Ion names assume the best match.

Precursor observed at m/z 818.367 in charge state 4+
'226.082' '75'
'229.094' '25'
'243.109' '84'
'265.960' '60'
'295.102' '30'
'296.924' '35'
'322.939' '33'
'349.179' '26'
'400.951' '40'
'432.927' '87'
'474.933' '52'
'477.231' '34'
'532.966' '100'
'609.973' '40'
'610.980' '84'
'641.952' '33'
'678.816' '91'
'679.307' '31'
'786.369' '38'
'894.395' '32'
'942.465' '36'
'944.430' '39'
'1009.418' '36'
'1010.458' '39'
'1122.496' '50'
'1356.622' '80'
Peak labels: y4 477.231, y6 +AM 679.307, y8 +QS 894.395, y9 +D 1009.418, y10 +L 1122.496, y12 +PH 1356.622, y12++ 678.816, y17++ 942.465, b2 +NQ 243.109, b2-NH3 226.082, internal NN 229.094
Proposed sequence: NQSINNNMNNENADKNVPHLDQSAMSNEK (90%)
Modified residues: none
Theoretical neutral mass: 3269.4426 Da
Explained intensity: 44%
Cleavages seen: 8 of 28
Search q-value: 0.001
Order not shown by the fragments: N1-Q2, S3-N12, A13-V17, P18-H19, Q22-S23, A24-M25, S26-K29

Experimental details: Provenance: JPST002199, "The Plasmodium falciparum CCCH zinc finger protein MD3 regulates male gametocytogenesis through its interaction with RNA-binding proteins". The peptides result from digestion with trypsin. For these spectra the fragmentation method was HCD.